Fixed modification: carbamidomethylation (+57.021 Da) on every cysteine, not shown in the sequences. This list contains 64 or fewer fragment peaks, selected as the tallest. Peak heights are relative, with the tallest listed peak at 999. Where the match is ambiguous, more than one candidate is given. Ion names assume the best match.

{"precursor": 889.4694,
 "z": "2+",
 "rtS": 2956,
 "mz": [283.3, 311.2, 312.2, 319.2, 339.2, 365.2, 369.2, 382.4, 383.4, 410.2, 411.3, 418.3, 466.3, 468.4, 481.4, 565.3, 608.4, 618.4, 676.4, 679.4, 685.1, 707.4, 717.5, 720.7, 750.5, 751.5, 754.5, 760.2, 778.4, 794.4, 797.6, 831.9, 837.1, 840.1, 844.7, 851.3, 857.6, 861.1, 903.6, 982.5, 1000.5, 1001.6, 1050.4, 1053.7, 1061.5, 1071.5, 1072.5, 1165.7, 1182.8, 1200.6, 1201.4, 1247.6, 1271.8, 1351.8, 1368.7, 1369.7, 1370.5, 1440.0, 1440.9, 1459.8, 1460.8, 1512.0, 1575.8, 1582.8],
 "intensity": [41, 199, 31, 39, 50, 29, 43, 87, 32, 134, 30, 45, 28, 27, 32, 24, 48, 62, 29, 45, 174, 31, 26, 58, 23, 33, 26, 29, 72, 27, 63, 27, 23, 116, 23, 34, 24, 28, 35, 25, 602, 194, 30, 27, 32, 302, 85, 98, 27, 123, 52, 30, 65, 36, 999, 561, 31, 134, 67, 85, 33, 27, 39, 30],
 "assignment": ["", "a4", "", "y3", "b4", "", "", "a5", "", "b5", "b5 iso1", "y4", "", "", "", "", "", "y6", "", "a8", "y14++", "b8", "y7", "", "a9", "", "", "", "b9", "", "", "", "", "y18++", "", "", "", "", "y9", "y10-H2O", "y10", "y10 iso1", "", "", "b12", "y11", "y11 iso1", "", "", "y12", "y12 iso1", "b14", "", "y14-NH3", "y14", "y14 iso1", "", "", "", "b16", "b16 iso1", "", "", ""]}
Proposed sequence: VPAAAPAEAPGEVSLVDGK
P(correct): 99%
Modifications: none
Molecular formula: C78H128N20O27
Monoisotopic mass: 1776.9258 Da
Explained intensity: 76%
Bond coverage: 12 of 18
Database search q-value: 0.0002
Protein: Calmin (CLMN, A0A8D1V7X1)
Order taken from the database: P2-A4, P6-A7, G11-E12, D17-K19

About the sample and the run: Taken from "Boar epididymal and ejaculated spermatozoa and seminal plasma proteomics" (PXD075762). The specimen is from Sus scrofa domesticus. Recorded for this sample: strain: Pietrain; material: ejaculated spermatozoa; health: mature fertile; fraction: gel band 3; extract: SDS extraction, SDS-PAGE in-gel tryptic digest. The digestion used trypsin. How were the spectra acquired? On LTQ Orbitrap Velos, using CID. Fragment tolerance: 0.5 m/z.